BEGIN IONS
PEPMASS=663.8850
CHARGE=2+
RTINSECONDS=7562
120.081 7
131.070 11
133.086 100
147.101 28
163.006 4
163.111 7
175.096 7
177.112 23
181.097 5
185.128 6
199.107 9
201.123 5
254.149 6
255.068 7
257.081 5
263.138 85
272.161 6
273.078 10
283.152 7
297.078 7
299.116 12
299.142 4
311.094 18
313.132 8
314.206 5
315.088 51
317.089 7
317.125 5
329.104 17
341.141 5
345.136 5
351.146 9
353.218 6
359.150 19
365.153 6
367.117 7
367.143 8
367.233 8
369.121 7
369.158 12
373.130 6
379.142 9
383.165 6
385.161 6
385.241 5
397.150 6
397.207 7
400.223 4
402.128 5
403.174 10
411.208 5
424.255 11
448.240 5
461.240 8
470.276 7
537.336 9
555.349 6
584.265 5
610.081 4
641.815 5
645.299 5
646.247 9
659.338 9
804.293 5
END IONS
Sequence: ALSLLGLPTPTPF
How sure: 99%
Other contenders: none in contention
Modifications: none
Chemical formula: C64H103N13O17
Calculated mass: 1325.7595 Da
Bonds covered: 7 of 12
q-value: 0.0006
Protein match: Membrane-bound acylglycerophosphatidylinositol O-acyltransferase MBOAT7 (MBOAT7, Q96N66)
Neutral mass: 1325.755 Da
Termini: one end was not made by the enzyme
Fragment annotation: 263.138 is y2, 537.336 is b6-H2O, 659.338 is y6, 367.233 is b4-H2O, 461.240 is y4, 397.207 is PTPT internal, 120.081 is F immonium, 185.128 is b2, 272.161 is b3, 254.149 is b3-H2O, 555.349 is b6, 385.241 is b4, 314.206 is LSL internal

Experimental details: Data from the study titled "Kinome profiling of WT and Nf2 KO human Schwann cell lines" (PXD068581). The sample material stems from Homo sapiens. Sample details: strain: hTERT ipn02.3 2lambda Schwann cell line; material: cultured Schwann cells; genotype: NF2 knockout; clone: NF2 knockout clone 3; medium: DMEM with 10% fetal bovine serum; extract: multiplexed kinase inhibitor bead (MIB) enrichment. Digestion was done with trypsin. Instrument used: Q Exactive HF. Fragmentation used: HCD.